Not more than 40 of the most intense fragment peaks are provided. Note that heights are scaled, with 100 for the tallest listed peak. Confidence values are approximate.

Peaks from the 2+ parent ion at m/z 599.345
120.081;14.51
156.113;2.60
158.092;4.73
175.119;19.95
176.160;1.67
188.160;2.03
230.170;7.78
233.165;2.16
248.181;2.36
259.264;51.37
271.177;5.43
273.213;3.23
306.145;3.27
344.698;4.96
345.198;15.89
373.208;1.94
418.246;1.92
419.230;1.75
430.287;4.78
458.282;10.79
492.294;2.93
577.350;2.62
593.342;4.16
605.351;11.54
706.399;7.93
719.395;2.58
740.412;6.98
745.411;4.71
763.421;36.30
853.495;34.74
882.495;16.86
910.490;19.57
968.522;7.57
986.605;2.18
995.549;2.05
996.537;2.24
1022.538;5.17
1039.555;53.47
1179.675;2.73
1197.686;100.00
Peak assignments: 120.08 F immonium; 158.09 y1-NH3+; 175.12 y1+; 230.17 tag ion; 271.18 y2-NH3+; 306.15 internal FTG; 345.20 b1+; 418.25 y3-NH3+; 419.23 internal LFTG; 430.29 a2+; 458.28 b2+; 492.29 y4+; 593.34 y5+; 605.35 b3+; 706.40 b4+; 740.41 y6+; 745.41 b5-H2O+; 763.42 b5+; 853.50 y7+; 882.50 a6+; 910.49 b6+; 1197.69 p+
Potential peptides:
  (+229.16)-DLFTGFLR (99%)
PTMs: a TMT 6/10/11-plex tag on the N-terminus
Molecular formula: C54[13C]4H89N12[15N]O14
Explained intensity: 69%
Bond coverage: 7 of 7
Source protein: Putative sporulation-specific glycosylase YdhD (ydhD, O05495)
Protein positions: 220-227
Protein's organism: Bacillus subtilis
Neutral mass: 1196.675 Da

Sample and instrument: Organism: Bacillus subtilis PY79. Digested with trypsin. Data were collected on Orbitrap Fusion.